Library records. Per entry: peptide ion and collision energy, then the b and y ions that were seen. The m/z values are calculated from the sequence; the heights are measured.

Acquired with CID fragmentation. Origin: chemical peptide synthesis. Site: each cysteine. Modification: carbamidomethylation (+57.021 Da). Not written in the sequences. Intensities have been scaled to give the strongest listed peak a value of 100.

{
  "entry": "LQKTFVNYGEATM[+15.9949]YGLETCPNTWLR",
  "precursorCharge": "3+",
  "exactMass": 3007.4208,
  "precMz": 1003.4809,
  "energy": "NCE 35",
  "data": [[786.426, 100, "y6+"], [1047.504, 67, "y8+"], [946.456, 59, "y7+"], [1176.547, 49, "y9+"], [1346.652, 29, "y11+"], [717.429, 14, "b6+"], [1509.715, 12, "y12+"], [1352.684, 11, "b12+"], [1289.631, 11, "y10+"], [1089.485, 10, "y18++"], [474.282, 10, "y3+"], [831.472, 10, "b7+"], [831.895, 10, "b14++"], [1180.600, 9, "b10+"], [879.403, 9, "y14++"], [994.536, 9, "b8+"], [1031.993, 9, "b18++"], [755.361, 8, "y12++"], [828.879, 8, "y13++"], [1251.637, 8, "b11+"], [860.406, 7, "b15++"], [1217.556, 6, "b21++"], [1499.720, 6, "b13+"], [914.921, 5, "y15++"], [575.330, 5, "y4+"], [1051.557, 4, "b9+"], [979.443, 4, "y16++"], [618.361, 4, "b5+"], [1196.041, 4, "y20++"], [750.364, 4, "b13++"], [1656.751, 3, "y13+"], [1269.575, 3, "y21++"], [1361.120, 3, "b23++"], [1662.783, 3, "b14+"], [1160.535, 2, "b20++"], [689.373, 2, "y5+"], [1832.889, 2, "b16+"], [473.732, 2, "y7++"], [471.293, 2, "b4+"], [1320.099, 2, "y22++"], [645.319, 2, "y10++"], [676.846, 2, "b12++"], [524.256, 2, "y8++"], [673.830, 2, "y11++"], [1719.805, 1, "b15+"], [590.803, 1, "b10++"], [1961.931, 1, "b17+"], [370.245, 1, "b3+"], [288.169, 1, "y4++"], [288.203, 1, "y2+"], [588.777, 1, "y9++"], [626.322, 1, "b11++"], [416.240, 1, "b7++"], [1828.836, 1, "y15+"], [359.218, 1, "b6++"], [345.190, 1, "y5++"], [1007.953, 1, "y17++"]]
}

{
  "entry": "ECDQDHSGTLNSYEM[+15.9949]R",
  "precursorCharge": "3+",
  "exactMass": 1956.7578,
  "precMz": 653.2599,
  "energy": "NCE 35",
  "data": [[815.335, 100, "y6+"], [701.292, 73, "y5+"], [614.260, 57, "y4+"], [834.850, 43, "y14++"], [451.197, 37, "y3+"], [629.244, 25, "b11++"], [408.171, 23, "y6++"], [713.307, 17, "y12++"], [572.222, 13, "b10++"], [464.713, 10, "y7++"], [322.154, 10, "y2+"], [515.237, 10, "y8++"], [515.680, 10, "b9++"], [777.336, 9, "y13++"], [928.419, 9, "y7+"], [672.760, 6, "b12++"], [351.150, 6, "y5++"], [587.264, 5, "y10++"], [465.156, 4, "b8++"], [1030.353, 4, "b9+"], [929.305, 4, "b8+"], [754.291, 4, "b13++"], [307.634, 3, "y4++"], [818.813, 3, "b14++"], [1143.437, 3, "b10+"], [892.330, 2, "b15++"], [785.252, 2, "b6+"], [290.081, 2, "b2+"], [914.865, 2, "y15++"], [1029.467, 1, "y8+"], [1086.488, 1, "y9+"], [543.748, 1, "y9++"], [1173.521, 1, "y10+"], [405.107, 1, "b3+"], [393.130, 1, "b6++"], [533.166, 1, "b4+"], [436.646, 1, "b7++"], [226.102, 1, "y3++"], [655.793, 1, "y11++"], [872.284, 1, "b7+"], [1257.480, 1, "b11+"], [1310.579, 1, "y11+"], [1344.512, 1, "b12+"]]
}

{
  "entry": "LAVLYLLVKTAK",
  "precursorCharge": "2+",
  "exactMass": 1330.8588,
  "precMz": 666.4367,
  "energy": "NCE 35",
  "data": [[935.592, 100, "y8+"], [772.529, 81, "y7+"], [574.376, 56, "y10++"], [659.445, 51, "y6+"], [1048.677, 47, "y9+"], [546.361, 43, "y5+"], [319.198, 33, "y3+"], [284.197, 33, "b3+"], [447.293, 32, "y4+"], [560.344, 30, "b5+"], [524.842, 28, "y9++"], [786.512, 27, "b7+"], [609.895, 25, "y11++"], [885.581, 23, "b8+"], [673.428, 18, "b6+"], [397.281, 12, "b4+"], [1147.745, 11, "y10+"], [593.384, 10, "b11++"], [1114.723, 7, "b10+"], [468.300, 6, "y8++"], [1185.760, 6, "b11+"], [218.150, 5, "y2+"], [386.768, 3, "y7++"], [507.342, 2, "b9++"], [1218.782, 2, "y11+"], [1013.676, 2, "b9+"], [330.226, 1, "y6++"]]
}